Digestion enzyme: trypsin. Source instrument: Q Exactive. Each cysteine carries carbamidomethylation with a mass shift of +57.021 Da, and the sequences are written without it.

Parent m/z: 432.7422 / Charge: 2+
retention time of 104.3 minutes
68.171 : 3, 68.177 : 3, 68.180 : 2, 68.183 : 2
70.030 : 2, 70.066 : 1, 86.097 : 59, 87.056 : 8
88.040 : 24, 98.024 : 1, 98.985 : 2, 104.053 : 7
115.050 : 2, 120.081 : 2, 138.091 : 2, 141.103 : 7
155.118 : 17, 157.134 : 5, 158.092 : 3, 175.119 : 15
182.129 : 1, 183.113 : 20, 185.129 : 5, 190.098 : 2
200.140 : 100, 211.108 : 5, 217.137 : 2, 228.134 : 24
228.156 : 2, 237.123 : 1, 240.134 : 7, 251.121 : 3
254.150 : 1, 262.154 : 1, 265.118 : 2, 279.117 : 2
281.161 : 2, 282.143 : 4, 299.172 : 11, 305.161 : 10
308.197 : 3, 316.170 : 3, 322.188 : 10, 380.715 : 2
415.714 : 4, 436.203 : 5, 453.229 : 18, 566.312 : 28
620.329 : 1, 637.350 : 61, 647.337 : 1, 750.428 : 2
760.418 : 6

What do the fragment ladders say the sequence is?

At charge 2+, a precursor m/z of 432.7422 gives a neutral mass of 863.470 Da.

Reading from the C-terminal end, the y series starts at water plus a proton (19.018):
y1 175.119: +156.101 = R
y2 322.188: +147.069 = F
y3 453.229: +131.041 = M
y4 566.312: +113.083 = L/I
y5 637.350: +71.038 = A
y6 750.428: +113.078 = L/I
Beyond the last y ion, up to the whole peptide (MH+): 114.05 = N

b ions, from the N-terminus, starting at a proton (1.007):
b2 228.134: +227.127 = a gap (could be A + R, or L/I + N, or Q + V, in either order)
b3 299.172: +71.038 = A

The peptide NLALMFR is the match, with a theoretical mass of 863.469 Da. These steps cannot tell L from I.

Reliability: almost certain
Peak assignments:
m/z 175.119: y1
m/z 322.188: y2
m/z 453.229: y3
m/z 566.312: y4
m/z 637.350: y5
m/z 750.428: y6
m/z 228.134: b2
m/z 299.172: b3
m/z 158.092: y1-NH3
m/z 305.161: y2-NH3
m/z 436.203: y3-NH3
m/z 620.329: y5-NH3
m/z 211.108: b2-NH3
m/z 281.161: b3-H2O
m/z 282.143: b3-NH3
m/z 87.056: a1
m/z 200.140: a2
m/z 157.134: internal LA-CO
m/z 185.129: internal LA
m/z 251.121: internal MF-CO
m/z 279.117: internal MF
m/z 316.170: internal ALM
m/z 86.097: imm L/I
m/z 104.053: imm M
m/z 120.081: imm F